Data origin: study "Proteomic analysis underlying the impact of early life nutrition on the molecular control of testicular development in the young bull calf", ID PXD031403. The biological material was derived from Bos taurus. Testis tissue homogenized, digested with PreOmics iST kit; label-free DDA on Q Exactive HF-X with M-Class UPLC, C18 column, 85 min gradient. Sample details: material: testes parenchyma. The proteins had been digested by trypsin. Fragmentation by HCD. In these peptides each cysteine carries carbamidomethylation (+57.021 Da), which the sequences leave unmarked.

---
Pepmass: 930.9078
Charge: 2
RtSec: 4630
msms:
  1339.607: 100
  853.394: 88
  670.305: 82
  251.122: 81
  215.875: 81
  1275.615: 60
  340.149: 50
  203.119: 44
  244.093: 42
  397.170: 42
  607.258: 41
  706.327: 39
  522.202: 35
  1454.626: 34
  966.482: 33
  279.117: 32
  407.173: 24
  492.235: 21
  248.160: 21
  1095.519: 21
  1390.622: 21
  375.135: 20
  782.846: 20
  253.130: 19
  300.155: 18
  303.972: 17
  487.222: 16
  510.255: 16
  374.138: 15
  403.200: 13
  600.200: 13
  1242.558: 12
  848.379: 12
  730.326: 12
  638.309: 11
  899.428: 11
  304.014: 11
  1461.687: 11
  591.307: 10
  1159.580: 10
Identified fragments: y2 (248.160), y4 (492.235), y5 (607.258), y6 (706.327), y7 (853.394), y8 (966.482), y9 (1095.519), y10 (1242.558), y11 (1339.607), y11++ (670.305), y12 (1454.626), b2 (279.117), b3 (407.173), b4 (522.202), y11-CH4SO (1275.615), y11-CH4SO++ (638.309), y13-H2O++ (782.846), y14-H2O++ (848.379), a2 (251.122), int QD (244.093), int PM(+15.99)E (374.138), int MQD (375.135), int PM(+15.99)EI (487.222)
Sequence: FMQDPM(+15.99)EIFVDDETK
Estimated confidence: firm, 99%
PTMs: oxidation on M6 | Molecular formula: C81H121N17O29S2 | Calculated monoisotopic mass: 1859.7958 Da | Mass error: +2.8 ppm | Intensity explained: 68% | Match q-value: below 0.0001 | Protein: Spliceosome RNA helicase DDX39B (DDX39B, Q3T147) | Position in protein: 242-256 | Taxon: Bos taurus | Measured neutral mass: 1859.801 Da | Residues whose order the peaks leave open: F1-M2, D12-E13, T14-K15